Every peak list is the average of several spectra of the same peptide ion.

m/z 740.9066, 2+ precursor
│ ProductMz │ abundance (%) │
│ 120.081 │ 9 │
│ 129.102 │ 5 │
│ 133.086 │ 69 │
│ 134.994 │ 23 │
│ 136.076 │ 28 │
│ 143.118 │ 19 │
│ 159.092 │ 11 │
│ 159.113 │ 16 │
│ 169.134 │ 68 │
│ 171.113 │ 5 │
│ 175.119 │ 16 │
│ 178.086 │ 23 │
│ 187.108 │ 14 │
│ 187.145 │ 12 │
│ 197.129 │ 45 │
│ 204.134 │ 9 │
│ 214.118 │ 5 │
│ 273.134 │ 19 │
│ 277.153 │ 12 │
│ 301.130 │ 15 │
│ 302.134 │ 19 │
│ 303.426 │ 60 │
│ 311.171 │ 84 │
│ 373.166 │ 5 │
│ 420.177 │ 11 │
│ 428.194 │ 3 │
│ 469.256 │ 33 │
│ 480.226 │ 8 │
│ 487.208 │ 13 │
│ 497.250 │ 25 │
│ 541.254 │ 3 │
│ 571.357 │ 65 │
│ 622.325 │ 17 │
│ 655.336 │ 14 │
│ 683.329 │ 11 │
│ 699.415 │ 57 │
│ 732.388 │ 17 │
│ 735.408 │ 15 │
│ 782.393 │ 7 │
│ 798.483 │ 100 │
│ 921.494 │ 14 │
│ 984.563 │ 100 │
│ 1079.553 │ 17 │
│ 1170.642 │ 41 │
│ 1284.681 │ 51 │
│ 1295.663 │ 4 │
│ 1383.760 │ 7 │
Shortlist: {"PVNWWVQPSVIR": 0.99}
Mods: none
Monoisotopic mass: 1479.7987 Da
Matched intensity: 69%
From protein: Antigen 43 (flu, P39180)
Species: Escherichia coli
What each peak is:
175.119: y1
571.357: y5
699.415: y6
798.483: y7
984.563: y8
1170.642: y9
1284.681: y10
1383.760: y11
197.129: b2
311.171: b3
497.250: b4
683.329: b5
782.393: b6
480.226: b4-NH3
169.134: a2
469.256: a4
655.336: a5
732.388: prec-NH3^2
159.113: internal-SV-CO
187.108: internal-SV
214.118: internal-VN
273.134: internal-NW-CO
301.130: internal-NW
373.166: internal-WW
487.208: internal-NWW
159.092: Imm-W

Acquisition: The sample under study is from Escherichia coli. Ion dissociation was performed by HCD.